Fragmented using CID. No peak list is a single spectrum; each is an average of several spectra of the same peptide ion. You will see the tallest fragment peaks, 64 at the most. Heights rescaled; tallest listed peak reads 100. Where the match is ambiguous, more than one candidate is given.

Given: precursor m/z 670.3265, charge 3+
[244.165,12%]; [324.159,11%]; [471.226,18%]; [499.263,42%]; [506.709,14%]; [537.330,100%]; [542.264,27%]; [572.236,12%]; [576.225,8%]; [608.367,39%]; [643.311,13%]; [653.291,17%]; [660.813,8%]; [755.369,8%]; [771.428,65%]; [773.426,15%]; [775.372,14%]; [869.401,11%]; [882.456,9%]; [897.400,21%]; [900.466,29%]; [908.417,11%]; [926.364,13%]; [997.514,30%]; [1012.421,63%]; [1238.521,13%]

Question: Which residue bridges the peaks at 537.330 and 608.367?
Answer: The step is 71.037; alanine (A) has residue mass 71.037 and matches it.

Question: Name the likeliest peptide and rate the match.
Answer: VSHFAEPEDPEYAPPVPK
Probability: 0.99
Alternative assignments: none in contention

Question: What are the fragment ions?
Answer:
  244.17 y2
  324.16 b3
  471.23 b4
  499.26 y9++
  506.71 b9++
  537.33 y5
  542.26 b5
  608.37 y6
  653.29 b6-H2O
  660.81 y12-H2O++
  771.43 y7
  869.40 a8
  882.46 y8-H2O
  897.40 b8
  900.47 y8
  997.51 y9
  1012.42 b9
  1238.52 b11

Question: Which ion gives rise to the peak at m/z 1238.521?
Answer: Peak m/z 1238.521 -> b11: the first 11 residues (VSHFAEPEDPE), charge 1+.

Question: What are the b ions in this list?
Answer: b3, b4, b5, b8, b9 and b11.

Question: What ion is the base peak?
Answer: Identity of m/z 537.330: y5 - the last 5 residues (PPVPK), charge 1+.